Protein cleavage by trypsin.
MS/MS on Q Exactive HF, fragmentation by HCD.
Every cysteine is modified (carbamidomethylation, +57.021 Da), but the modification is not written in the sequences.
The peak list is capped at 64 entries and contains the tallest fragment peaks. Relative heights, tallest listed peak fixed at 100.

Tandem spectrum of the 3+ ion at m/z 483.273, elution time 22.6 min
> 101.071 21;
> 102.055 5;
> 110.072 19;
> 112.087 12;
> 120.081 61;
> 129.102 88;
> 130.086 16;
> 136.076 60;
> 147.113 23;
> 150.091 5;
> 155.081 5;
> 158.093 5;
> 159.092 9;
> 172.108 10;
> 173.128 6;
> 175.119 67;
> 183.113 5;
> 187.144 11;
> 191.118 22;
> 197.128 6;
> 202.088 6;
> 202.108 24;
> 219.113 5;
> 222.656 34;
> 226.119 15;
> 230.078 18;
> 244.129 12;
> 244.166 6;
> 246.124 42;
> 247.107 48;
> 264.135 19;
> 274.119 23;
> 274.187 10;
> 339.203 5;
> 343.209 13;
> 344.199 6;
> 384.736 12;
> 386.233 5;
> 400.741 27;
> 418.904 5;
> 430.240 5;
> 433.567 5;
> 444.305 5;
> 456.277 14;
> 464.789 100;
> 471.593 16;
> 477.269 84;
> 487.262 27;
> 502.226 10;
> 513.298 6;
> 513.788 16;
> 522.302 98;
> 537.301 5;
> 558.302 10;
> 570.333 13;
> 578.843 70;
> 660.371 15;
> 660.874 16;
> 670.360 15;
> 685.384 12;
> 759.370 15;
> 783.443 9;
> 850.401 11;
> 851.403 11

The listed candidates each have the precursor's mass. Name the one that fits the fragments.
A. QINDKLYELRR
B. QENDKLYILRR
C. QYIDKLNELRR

C
Matched ions (b and y): 4 for A, 4 for B and 9 for C.

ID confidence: 0.99
Peak labels:
175.119 → y1+
444.305 → y3+
222.656 → y3++
344.199 → y5++
400.741 → y6++
464.789 → y7++
522.302 → y8++
578.843 → y9++
386.233 → y9+++
660.371 → y10++
158.093 → y1-NH3+
670.360 → y5-NH3+
783.443 → y6-NH3+
456.277 → y7-NH3++
513.298 → y8-H2O++
513.788 → y8-NH3++
570.333 → y9-NH3++
274.119 → b2-H2O+
502.226 → b4-H2O+
101.071 → a1+
264.135 → a2+
477.269 → prec-H2O+++
244.129 → internal DK
102.055 → Imm-E
112.087 → Imm-R-NH3
136.076 → Imm-Y
660.874 → y10++ 13C